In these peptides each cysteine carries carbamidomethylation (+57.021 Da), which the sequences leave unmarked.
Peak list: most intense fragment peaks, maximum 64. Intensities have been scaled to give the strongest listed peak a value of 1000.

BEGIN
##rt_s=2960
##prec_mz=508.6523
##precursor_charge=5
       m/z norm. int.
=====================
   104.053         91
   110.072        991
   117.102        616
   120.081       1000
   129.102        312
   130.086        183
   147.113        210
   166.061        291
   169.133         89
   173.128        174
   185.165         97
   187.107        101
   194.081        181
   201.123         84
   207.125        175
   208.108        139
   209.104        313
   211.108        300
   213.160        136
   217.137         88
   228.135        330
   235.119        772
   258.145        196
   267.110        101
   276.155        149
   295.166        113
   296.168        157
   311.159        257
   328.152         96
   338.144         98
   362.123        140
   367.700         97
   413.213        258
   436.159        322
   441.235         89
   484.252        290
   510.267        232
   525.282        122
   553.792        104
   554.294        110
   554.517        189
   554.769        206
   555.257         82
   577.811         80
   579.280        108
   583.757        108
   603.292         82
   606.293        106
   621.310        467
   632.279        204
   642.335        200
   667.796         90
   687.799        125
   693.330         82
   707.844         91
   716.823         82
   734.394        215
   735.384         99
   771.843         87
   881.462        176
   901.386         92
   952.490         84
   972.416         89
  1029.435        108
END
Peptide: VQPHATMGRPDGAN(+0.98)GPAFLHAHEK
Match probability: 0.85
Other possibilities: anything else (0.15)
Modified residues: deamidation on N14
Formula: C110H167N35O33S
Calculated monoisotopic mass: 2538.2186 Da
Share of listed intensity explained: 59%
Bonds covered: 12 of 23
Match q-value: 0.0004
Source protein: Uncharacterized protein (CHLRE_09g393954v5, A8J098)
Residues the ladder does not order: V1-Q2, P3-H4, A5-N14
Peak labels: 104.053 Imm-M, 110.072 Imm-H, 120.081 Imm-F, 129.102 y1-H2O, 130.086 y1-NH3, 147.113 y1, 207.125 internal PH-CO, 209.104 internal HA, 211.108 b2-NH3, 228.135 b2, 235.119 internal PH, 258.145 y2-H2O, 267.110 internal HE, 276.155 y2, 311.159 y5^2, 338.144 internal AHE, 367.700 y6^2, 413.213 y3, 441.235 y7^2, 484.252 y4, 525.282 y9^2, 553.792 y10^2, 554.294 y10^2 iso1, 621.310 y5, 693.330 y20^3, 734.394 y6, 881.462 y7, 952.490 y8

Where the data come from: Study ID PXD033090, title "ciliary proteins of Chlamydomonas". The sample analysed here came from Chlamydomonas reinhardtii. Sample details: strain: 21gr (CC-1690, mt+); genotype: wild type; material: cilia. Enzyme: trypsin. For these measurements the instrument was Q Exactive HF and fragmentation was done by HCD.